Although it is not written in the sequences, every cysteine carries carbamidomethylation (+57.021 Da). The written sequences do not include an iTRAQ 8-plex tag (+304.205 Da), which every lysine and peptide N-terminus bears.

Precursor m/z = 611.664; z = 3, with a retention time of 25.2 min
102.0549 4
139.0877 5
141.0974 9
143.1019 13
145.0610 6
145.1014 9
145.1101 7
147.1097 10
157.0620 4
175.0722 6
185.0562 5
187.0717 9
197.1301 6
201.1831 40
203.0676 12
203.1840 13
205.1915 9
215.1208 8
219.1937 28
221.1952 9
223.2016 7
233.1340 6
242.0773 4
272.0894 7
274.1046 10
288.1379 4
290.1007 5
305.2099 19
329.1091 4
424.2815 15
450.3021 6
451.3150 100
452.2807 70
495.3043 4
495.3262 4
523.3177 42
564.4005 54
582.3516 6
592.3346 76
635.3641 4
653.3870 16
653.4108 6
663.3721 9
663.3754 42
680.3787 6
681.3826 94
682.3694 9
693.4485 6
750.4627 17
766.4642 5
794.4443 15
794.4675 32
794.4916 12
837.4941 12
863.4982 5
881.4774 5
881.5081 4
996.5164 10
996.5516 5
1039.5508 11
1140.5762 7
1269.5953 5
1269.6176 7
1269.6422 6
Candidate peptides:
1) FASAISDSGEIK, very strong
Elemental formula: C67[13C]14H133N19[15N]2O26
Theoretical neutral mass: 1832.0141 Da
Share of listed intensity explained: 72%
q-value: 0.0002
Neutral mass: 1831.970 Da
Order not fixed by the main ion series: S3-A4
Peaks accounted for: {"451.3150": "y1 +K", "564.4005": "y2 +I", "693.4485": "y3 +E", "750.4627": "y4 +G", "837.4941": "y5 +S", "1039.5508": "y7 +SD", "452.2807": "b1 +F", "523.3177": "b2 +A", "681.3826": "b4 +SA", "794.4675": "b5 +I", "881.5081": "b6 +S", "996.5164": "b7 +D", "1140.5762": "b9 +SG", "1269.6176": "b10 +E", "682.3694": "y11-H2O++", "592.3346": "b3-H2O", "663.3754": "b4-H2O", "863.4982": "b6-H2O", "424.2815": "a1", "495.3262": "a2", "582.3516": "a3", "653.3870": "a4", "766.4642": "a5", "145.0610": "int SG", "175.0722": "int SD-CO", "185.0562": "int SD-H2O", "187.0717": "int GE", "203.0676": "int SD", "272.0894": "int SDS-H2O", "274.1046": "int SGE", "290.1007": "int SDS", "102.0549": "immonium E", "305.2099": "tag ion"}

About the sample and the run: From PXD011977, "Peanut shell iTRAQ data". Sample: Arachis hypogaea. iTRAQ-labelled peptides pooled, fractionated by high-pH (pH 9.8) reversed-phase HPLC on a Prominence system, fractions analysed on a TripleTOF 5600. The sample: run type: fraction series; material: shell; extract: high-pH reversed-phase peptide fraction; itraq channels: mixed treatment conditions. The peptides result from digestion with trypsin. Mass spectrometer used: TripleTOF 5600.